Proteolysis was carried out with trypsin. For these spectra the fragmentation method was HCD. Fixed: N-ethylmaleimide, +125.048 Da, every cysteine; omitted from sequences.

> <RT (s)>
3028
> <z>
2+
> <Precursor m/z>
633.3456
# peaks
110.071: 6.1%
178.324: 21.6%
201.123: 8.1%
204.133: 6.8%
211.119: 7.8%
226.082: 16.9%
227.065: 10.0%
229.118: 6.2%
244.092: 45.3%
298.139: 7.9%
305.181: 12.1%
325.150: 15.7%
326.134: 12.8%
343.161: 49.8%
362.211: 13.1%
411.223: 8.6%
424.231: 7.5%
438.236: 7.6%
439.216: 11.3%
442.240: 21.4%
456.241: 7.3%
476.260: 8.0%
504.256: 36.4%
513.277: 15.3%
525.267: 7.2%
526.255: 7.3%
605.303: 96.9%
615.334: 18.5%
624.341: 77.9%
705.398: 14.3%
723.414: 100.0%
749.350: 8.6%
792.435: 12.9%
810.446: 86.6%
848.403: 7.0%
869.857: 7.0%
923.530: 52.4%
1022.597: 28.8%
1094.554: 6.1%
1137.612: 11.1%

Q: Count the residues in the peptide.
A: Its length is 12 residues.

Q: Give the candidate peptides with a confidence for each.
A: QDVLSPLAHTGK
Probability: 0.99

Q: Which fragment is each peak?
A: y2 204.133; y3 305.181; y4 442.240; y5 513.277; y7 723.414; y7++ 362.211; y8 810.446; y9 923.530; y10 1022.597; b2 244.092; b3 343.161; b4 456.241; y4-H2O 424.231; y7-H2O 705.398; y8-H2O 792.435; b2-H2O 226.082; b2-NH3 227.065; b3-H2O 325.150; b3-NH3 326.134; b4-H2O 438.236; b4-NH3 439.216; b5-H2O 525.267; b5-NH3 526.255; prec-H2O++ 624.341; int. LS 201.123; imm(H) 110.071

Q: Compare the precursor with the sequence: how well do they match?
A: Theoretical m/z = 633.3461, thus error = -0.7 ppm.

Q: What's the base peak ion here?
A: The peak at m/z 723.414 is assigned to y7, which represents the last 7 residues (PLAHTGK), charge 1+.